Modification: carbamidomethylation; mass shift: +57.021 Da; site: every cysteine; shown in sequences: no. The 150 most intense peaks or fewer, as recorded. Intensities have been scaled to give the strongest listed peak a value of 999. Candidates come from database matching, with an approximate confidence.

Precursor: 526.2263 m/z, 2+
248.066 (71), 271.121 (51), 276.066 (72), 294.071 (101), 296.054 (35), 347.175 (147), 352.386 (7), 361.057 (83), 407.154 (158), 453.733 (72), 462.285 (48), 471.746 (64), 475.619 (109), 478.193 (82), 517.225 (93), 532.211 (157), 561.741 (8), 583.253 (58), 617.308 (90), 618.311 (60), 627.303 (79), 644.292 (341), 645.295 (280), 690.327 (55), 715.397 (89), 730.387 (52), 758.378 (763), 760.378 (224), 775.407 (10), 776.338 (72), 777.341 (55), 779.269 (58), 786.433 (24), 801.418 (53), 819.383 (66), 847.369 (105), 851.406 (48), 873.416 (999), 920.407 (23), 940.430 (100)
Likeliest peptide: MRDEILDC
Assignment confidence: 98%
Runners-up: none
Mods: only the fixed ones
Theoretical neutral mass: 1050.4474 Da
Precursor error: -8.9 ppm
Intensity explained: 29%
Organism: Periconia digitata
Neutral mass: 1050.438 Da
Order not fixed by the main ion series: R2-E4, D7-C8
Peak labels:
b(2)-17	271.121
y(2)-18	276.066
y(2)	294.071
y(3)	407.154
prec-18(2+)	517.225
b(4)	532.211
a(6)	730.387
b(6)	758.378
y(7)	920.407

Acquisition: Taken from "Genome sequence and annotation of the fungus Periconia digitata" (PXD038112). Biological source: Periconia digitata. Experimental condition: strain: Y3 (CNCM I-4278); material: mycelium. Peptides were produced with trypsin as the protease. Acquired on timsTOF Pro.